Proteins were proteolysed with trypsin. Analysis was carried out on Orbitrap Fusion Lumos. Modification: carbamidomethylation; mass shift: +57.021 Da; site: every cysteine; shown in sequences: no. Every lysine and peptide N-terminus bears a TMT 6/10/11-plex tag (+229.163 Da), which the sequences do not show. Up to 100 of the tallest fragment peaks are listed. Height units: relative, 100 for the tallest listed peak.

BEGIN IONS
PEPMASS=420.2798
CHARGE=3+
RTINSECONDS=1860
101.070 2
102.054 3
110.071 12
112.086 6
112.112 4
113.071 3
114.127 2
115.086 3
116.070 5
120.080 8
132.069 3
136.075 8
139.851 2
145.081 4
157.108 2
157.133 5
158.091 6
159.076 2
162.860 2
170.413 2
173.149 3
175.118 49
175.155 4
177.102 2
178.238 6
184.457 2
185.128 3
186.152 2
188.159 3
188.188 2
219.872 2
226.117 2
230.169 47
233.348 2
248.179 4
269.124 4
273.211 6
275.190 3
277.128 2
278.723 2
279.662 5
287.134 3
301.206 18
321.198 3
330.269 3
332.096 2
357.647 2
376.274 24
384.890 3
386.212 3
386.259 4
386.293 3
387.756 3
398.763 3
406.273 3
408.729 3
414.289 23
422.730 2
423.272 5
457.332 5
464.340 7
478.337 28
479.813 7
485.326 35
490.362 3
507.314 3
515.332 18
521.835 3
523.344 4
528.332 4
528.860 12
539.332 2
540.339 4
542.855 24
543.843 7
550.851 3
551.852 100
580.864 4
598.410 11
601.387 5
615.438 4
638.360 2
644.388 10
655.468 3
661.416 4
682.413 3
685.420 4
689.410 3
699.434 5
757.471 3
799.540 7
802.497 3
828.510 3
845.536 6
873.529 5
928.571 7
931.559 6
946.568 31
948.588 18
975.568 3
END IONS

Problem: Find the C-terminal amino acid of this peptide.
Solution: R, that is, arginine.

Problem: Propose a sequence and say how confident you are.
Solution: ALAIKER, 0.99

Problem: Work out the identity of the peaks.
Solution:
mz,ion
102.054,immonium E
112.086,immonium R-NH3
157.108,y1-H2O
158.091,y1-NH3
175.118,y1
230.169,cleaved tag
273.211,a1
287.134,y2-NH3
301.206,b1
386.293,a2
387.756,y4(2+)
414.289,b2
423.272,y5(2+)
457.332,a3
478.337,b5(2+)
479.813,y6(2+)
485.326,b3
542.855,b6(2+)
598.410,b4
644.388,y3-NH3
655.468,internal-LAIK
661.416,y3
757.471,y4-NH3
828.510,y5-NH3
845.536,y5

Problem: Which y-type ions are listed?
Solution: y1, y3, y4, y5 and y6.

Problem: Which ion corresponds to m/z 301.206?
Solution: For m/z 301.206, the assignment is b1: the first residue (A), charge 1+.

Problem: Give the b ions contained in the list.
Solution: b1, b2, b3, b4, b5 and b6.

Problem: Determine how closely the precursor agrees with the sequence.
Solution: That is an error of +0.1 ppm, since the calculated m/z is 420.2798.